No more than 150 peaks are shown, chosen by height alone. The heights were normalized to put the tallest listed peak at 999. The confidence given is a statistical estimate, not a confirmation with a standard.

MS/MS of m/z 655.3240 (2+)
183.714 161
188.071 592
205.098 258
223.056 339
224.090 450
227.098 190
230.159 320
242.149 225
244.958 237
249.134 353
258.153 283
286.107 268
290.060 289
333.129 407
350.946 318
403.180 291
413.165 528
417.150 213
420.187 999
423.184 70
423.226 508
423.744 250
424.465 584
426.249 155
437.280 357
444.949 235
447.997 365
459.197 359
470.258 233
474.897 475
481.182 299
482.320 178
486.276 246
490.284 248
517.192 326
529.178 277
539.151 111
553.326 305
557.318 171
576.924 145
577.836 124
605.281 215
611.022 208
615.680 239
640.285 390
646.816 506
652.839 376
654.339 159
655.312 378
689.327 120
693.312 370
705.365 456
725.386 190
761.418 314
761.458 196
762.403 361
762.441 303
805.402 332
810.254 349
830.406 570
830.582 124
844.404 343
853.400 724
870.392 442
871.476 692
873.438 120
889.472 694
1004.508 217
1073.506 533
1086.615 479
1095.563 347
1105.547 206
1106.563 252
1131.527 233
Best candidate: GFTDQPQLFEK
Match confidence: 99%
PTMs: none; Calculated mass: 1308.6350 Da; Error: -1.2 ppm; Intensity explained: 16%; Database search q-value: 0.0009; Protein match: Protein disulfide-isomerase A2 (Pdia2, D3Z6P0); Species: Mus musculus; Neutral mass: 1308.633 Da; Termini: one end was not made by the enzyme; Order not fixed by the main ion series: G1-F2, P6-L8, F9-K11
Fragment ions:
205.098 → b2
423.226 → y3
646.816 → precursor-NH3^2+
761.418 → y6
870.392 → b8-NH3
871.476 → y7-H2O
889.472 → y7
1004.508 → y8
1105.547 → y9

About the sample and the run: Source organism: Mus musculus. The digest was prepared with trypsin. The instrument was impact II.